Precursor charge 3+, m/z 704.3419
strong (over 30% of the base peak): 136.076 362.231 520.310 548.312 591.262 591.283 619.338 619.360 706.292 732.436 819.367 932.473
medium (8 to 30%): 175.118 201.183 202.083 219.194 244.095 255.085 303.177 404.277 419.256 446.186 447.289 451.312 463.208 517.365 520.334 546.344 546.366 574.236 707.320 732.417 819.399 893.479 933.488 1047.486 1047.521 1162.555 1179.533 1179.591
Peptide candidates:
  [iTRAQ8plex]-GWALSNMDLIDQC[Carbamidomethyl]QR - very strong
Mods: an iTRAQ 8-plex tag on the N-terminus and carbamidomethylation on C13
Intensity explained: 57%
Bond coverage: 12 of 14
Precursor neutral mass: 2110.004 Da
Fragment assignments: 175.118: y1 | 303.177: y2 | 463.208: y3 | 591.262: y4 | 706.292: y5 | 819.367: y6 | 932.473: y7 | 1047.486: y8 | 362.231: b1 | 548.312: b2 | 619.360: b3 | 732.436: b4 | 1179.591: b8 | 446.186: y3-NH3 | 574.236: y4-NH3 | 1047.521: b7-NH3 | 1162.555: b8-NH3 | 520.310: a2 | 202.083: int. SN

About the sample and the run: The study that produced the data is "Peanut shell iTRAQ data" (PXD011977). The specimen is from Arachis hypogaea. Recorded for this sample: run type: fraction series; material: shell; extract: high-pH reversed-phase peptide fraction; itraq channels: mixed treatment conditions. enzyme=trypsin. MS instrument: TripleTOF 5600.